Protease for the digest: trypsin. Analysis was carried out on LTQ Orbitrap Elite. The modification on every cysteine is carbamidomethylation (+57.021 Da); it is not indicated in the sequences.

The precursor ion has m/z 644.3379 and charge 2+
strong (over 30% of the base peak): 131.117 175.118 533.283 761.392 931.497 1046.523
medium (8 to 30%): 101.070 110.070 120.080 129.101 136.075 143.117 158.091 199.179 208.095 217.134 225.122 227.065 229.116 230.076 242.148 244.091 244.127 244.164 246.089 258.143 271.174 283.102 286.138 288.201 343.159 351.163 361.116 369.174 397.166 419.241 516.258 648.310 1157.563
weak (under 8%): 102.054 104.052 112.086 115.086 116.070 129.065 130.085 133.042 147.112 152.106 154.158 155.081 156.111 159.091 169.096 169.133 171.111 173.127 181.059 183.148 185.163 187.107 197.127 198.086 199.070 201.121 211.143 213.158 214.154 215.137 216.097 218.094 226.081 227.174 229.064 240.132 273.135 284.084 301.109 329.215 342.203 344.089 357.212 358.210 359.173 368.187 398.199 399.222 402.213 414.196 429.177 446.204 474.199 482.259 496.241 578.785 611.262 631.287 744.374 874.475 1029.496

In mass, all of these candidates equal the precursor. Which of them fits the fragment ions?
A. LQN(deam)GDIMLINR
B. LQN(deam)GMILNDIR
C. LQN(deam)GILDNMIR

C, sequence LQN(deam)GILDNMIR. Compare the matched b and y ions: 6 for A, 7 for B and 11 for C.

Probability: 99%
Fragment annotation: y1 175.118 | y2 288.201 | y3 419.241 | y4 533.283 | y5 648.310 | y6 761.392 | y7 874.475 | y8 931.497 | y9 1046.523 | b2 242.148 | b4 414.196 | y1-NH3 158.091 | y2-NH3 271.174 | y3-NH3 402.213 | y4-NH3 516.258 | y5-NH3 631.287 | y9-NH3 1029.496 | y10-NH3 1157.563 | y10-H2O++ 578.785 | b2-NH3 225.122 | b4-NH3 397.166 | a2 214.154 | int. GI-CO 143.117 | int. GI 171.111 | int. IL-CO 199.179 | int. LD-CO 201.121 | int. QN(deam)-CO 216.097 | int. NM-CO 218.094 | int. IL 227.174 | int. LD 229.116 | int. DN 230.076 | int. QN(deam) 244.091 | int. NM 246.089 | int. N(deam)GI 286.138 | int. ILD 342.203 | int. LDN 343.159 | int. NMI 359.173 | int. DNM 361.116 | int. N(deam)GIL 399.222 | int. LDNM 474.199 | imm Q 101.070 | imm M 104.052 | imm R-NH3 112.086